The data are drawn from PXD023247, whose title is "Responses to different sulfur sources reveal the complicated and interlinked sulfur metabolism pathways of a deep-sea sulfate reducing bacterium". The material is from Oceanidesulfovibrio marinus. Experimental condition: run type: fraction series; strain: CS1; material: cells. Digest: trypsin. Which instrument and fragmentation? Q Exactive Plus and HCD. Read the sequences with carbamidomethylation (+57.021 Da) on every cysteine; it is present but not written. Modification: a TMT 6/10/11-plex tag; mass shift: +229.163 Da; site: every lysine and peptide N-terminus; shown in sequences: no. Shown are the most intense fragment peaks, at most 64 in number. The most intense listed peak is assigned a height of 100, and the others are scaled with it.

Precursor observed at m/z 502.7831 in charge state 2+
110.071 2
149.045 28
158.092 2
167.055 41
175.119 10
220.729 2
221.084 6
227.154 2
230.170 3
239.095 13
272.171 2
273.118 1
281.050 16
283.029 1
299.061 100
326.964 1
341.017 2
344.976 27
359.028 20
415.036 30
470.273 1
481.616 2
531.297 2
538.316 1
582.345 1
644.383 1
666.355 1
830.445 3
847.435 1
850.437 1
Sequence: TAELADR
Reliability: 0.90
Modified residues: only the fixed ones | Monoisotopic mass: 1003.5501 Da | Error: +1.5 ppm | Matched intensity: 7% | Bond coverage: 3 of 6 | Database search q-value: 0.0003 | Neutral mass: 1003.552 Da
Fragment annotation: y1-17 at 158.092, y1 at 175.119, whole tag at 230.170, y2-17 at 273.118, b3 at 531.297, b4 at 644.383, b6 at 830.445